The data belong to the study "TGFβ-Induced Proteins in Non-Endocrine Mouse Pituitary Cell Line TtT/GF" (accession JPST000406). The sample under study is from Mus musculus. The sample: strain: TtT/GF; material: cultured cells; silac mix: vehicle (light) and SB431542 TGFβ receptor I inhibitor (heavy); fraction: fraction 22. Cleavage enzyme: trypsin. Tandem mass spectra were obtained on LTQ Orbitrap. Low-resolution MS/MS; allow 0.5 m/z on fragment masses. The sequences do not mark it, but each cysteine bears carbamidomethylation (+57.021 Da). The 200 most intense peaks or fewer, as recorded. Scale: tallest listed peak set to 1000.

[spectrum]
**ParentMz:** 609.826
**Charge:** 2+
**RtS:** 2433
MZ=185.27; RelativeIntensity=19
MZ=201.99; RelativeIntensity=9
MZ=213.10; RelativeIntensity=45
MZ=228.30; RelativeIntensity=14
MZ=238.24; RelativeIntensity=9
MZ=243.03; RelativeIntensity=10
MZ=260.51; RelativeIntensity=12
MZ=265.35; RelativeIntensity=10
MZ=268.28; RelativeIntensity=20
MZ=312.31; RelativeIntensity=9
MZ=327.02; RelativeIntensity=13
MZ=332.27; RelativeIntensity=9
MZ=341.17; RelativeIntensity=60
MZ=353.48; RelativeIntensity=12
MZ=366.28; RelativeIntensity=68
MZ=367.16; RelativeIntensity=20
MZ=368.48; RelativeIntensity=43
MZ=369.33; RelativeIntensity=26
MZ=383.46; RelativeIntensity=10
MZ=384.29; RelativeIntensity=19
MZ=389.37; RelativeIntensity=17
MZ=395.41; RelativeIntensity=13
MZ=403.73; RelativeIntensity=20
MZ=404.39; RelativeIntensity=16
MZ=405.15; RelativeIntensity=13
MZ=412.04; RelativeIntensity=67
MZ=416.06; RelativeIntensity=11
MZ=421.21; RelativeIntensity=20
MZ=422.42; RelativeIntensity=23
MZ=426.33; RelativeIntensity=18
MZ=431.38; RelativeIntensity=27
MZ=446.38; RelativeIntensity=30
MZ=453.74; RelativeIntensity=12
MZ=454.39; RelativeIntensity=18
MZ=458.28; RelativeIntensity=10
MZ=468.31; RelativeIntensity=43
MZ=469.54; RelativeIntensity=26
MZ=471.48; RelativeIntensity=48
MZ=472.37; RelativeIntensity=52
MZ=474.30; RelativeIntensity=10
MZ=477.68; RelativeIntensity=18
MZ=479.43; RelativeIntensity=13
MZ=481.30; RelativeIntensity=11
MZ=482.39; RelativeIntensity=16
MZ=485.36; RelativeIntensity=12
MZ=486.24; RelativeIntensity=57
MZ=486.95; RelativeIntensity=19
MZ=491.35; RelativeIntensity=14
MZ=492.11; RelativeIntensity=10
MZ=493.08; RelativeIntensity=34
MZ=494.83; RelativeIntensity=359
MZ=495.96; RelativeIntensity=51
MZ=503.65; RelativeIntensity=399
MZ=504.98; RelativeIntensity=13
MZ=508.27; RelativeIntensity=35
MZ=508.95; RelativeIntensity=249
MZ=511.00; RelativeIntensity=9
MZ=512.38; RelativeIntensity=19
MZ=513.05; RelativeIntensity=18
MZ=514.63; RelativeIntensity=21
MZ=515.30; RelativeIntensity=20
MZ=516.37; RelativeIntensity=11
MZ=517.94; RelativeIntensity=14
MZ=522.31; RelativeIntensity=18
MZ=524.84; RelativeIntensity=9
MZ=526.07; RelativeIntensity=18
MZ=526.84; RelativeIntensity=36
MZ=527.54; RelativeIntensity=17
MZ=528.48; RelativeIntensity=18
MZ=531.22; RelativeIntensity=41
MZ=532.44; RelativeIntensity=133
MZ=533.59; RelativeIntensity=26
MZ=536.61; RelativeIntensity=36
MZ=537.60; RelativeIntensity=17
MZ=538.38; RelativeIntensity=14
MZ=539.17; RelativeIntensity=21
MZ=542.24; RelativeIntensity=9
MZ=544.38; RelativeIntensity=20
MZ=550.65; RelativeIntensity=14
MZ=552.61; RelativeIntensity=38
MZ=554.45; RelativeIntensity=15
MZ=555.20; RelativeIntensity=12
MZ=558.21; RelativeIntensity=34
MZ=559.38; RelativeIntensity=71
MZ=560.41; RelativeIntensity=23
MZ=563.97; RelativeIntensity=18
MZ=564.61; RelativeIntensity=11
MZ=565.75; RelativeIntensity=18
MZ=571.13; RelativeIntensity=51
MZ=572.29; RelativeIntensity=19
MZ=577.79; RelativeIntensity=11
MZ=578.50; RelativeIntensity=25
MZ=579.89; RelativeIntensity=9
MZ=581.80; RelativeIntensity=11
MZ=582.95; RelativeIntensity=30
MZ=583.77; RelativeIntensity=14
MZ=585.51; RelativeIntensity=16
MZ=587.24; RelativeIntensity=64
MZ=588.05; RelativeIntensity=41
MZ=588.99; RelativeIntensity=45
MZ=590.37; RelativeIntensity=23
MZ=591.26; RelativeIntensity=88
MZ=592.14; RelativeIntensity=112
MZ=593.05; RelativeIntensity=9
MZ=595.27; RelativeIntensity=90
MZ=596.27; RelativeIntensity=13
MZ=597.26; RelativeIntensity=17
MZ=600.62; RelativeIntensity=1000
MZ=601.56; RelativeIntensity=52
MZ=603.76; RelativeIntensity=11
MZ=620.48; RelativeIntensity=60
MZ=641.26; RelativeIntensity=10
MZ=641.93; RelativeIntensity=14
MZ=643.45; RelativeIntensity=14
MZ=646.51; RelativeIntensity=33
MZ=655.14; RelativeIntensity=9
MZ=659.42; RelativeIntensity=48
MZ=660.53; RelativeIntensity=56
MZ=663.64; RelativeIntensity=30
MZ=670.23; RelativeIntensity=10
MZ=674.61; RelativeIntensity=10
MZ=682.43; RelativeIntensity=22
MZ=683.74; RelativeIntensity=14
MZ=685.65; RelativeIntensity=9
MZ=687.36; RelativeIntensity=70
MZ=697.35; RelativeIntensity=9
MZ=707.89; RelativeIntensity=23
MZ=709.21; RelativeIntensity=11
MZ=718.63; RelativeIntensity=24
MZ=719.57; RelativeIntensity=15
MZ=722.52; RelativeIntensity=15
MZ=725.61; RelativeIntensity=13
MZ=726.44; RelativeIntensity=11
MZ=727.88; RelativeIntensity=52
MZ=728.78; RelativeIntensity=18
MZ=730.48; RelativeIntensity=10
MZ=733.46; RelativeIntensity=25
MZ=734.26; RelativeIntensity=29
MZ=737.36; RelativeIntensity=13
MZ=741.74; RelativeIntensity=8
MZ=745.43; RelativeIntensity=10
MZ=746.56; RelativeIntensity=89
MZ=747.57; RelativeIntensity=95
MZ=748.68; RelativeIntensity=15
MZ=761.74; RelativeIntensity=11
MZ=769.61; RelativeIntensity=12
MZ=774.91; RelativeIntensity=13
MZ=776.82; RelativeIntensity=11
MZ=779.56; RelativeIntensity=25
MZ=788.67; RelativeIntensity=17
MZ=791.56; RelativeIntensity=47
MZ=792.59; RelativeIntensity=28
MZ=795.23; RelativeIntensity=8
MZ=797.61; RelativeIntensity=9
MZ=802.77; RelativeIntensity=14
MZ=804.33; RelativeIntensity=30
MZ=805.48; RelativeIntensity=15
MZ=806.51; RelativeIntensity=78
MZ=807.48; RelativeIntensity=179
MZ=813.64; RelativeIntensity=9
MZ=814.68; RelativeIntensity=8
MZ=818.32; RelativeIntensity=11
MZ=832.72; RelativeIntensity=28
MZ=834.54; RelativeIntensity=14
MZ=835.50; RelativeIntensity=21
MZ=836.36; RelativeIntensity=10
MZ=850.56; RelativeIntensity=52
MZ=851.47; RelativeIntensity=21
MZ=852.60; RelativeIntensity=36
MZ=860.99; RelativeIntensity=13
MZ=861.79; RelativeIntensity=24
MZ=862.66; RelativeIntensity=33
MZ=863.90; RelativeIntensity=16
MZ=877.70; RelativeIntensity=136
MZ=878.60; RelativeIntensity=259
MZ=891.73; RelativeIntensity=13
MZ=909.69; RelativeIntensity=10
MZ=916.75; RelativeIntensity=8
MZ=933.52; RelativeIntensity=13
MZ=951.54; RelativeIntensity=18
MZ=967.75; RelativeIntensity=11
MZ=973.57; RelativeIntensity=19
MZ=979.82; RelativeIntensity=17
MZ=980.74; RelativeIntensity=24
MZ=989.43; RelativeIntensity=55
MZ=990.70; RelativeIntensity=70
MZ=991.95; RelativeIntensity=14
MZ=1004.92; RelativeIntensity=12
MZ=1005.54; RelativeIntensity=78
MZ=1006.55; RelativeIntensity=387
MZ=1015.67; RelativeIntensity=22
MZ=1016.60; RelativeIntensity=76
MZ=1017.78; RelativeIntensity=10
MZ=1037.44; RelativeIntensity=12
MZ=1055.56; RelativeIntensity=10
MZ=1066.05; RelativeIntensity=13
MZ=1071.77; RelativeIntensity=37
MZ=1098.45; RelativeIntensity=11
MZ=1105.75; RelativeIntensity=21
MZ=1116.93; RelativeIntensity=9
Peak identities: y4 (532.44) | y5 +Q (660.53) | y6 +F (807.48) | y7 +A (878.60) | y8 +Q (1006.55) | y8^2+ (503.65) | y9 +V (1105.75) | b2 +LV (213.10) | b3 +Q (341.17) | b5 +AF (559.38) | b6 +Q (687.36) | b7 +Y (850.56) | y8-18^2+ (494.83) | precursor-18^2+ (600.62) | y4 isotope (533.59) | b5 isotope (560.41) | b7 isotope (851.47)
Peptide: LVQAFQYTDK(+6), 99%
PTMs: a heavy SILAC label on K10 | Formula: C50[13C]6H85N13O17 | Calculated monoisotopic mass: 1217.6388 Da | Explained intensity: 40% | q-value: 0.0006 | Protein's organism: Mus musculus | Precursor neutral mass: 1217.637 Da | Order not fixed by the main ion series: T8-K10